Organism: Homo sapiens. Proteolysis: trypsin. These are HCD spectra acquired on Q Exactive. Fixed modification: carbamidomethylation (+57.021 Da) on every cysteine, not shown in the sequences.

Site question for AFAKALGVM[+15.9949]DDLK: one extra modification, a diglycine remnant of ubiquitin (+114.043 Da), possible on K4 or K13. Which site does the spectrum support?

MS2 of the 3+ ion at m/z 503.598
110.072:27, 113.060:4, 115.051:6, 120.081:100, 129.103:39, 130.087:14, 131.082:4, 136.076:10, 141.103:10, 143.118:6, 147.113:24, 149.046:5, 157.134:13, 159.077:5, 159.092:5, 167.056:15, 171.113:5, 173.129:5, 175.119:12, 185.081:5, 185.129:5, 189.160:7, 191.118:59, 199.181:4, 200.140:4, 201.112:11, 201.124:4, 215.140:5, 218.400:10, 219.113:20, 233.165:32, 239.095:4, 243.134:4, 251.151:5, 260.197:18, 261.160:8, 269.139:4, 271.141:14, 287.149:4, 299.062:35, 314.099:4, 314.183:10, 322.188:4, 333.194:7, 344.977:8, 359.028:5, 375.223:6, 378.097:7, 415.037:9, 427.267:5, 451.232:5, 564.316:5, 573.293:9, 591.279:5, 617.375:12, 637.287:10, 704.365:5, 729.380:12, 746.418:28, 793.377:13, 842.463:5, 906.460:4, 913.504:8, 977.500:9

The site that agrees with y1 at 147.113, y2 at 260.197 and y7 at 793.377 is K4 and not K13. The peptide is AFAK[+114.0429]ALGVM[+15.9949]DDLK; the site is K4.

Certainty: 99%
Marked peaks: imm(F) (120.08); a2 (191.12); y1-H2O (129.10); y1 (147.11); b2 (219.11); y2 (260.20); y1-NH3 (130.09); y7 (793.38); y7-CH4SO (729.38); y5 (637.29); y9 (977.50); y5-CH4SO (573.29); y9-CH4SO (913.50); int M[+15.9949]DD (378.10); y3 (375.22); y8-CH4SO (842.46); int K[+114.0429]AL (427.27); y8 (906.46)